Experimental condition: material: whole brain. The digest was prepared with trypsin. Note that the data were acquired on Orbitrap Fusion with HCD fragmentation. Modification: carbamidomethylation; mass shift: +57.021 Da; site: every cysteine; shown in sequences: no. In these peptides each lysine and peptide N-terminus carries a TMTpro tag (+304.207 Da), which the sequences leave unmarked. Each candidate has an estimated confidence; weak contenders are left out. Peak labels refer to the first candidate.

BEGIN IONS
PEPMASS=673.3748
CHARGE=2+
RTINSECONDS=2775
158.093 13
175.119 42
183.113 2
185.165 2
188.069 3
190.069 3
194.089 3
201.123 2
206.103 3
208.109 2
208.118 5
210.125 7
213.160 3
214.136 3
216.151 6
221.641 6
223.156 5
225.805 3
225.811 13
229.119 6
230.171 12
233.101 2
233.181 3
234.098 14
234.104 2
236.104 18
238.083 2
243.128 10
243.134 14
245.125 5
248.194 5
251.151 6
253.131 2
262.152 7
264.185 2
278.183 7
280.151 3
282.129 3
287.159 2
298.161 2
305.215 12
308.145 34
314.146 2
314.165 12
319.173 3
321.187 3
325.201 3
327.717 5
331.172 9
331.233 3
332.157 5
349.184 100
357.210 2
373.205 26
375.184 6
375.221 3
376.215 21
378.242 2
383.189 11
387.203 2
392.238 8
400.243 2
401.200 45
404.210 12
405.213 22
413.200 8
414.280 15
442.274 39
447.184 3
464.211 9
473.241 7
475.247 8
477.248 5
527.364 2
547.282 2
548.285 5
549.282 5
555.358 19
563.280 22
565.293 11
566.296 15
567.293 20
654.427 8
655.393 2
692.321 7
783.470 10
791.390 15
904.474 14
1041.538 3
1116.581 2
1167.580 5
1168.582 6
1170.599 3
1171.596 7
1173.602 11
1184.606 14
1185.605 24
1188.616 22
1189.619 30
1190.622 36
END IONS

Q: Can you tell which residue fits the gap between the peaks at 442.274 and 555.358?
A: Gap of 113.084 observed, consistent with residue mass 113.084 for leucine or isoleucine (L/I).

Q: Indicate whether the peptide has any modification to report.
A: No.

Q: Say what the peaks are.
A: y3 349.184, y1 175.119, b1 442.274, y5 563.280, b2 555.358, y7 791.390, a1 414.280, y8 904.474, y1-NH3 158.093, tag ion 305.215, b4 783.470, y4 464.211, y3-H2O 331.172, b4++ 392.238, b3 654.427, y2 262.152, y6 692.321, y3-NH3 332.157, y2-NH3 245.125, y4-NH3 447.184, a2 527.364

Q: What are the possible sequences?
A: HLVEVDSSR
Probability correct: 99%

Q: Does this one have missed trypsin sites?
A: Zero.

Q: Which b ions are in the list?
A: b1, b2, b3 and b4.

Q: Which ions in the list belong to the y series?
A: y1, y2, y3, y4, y5, y6, y7 and y8.

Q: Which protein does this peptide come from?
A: Lamin B2 (Lmnb2, D3ZLC1), residues 236 to 244.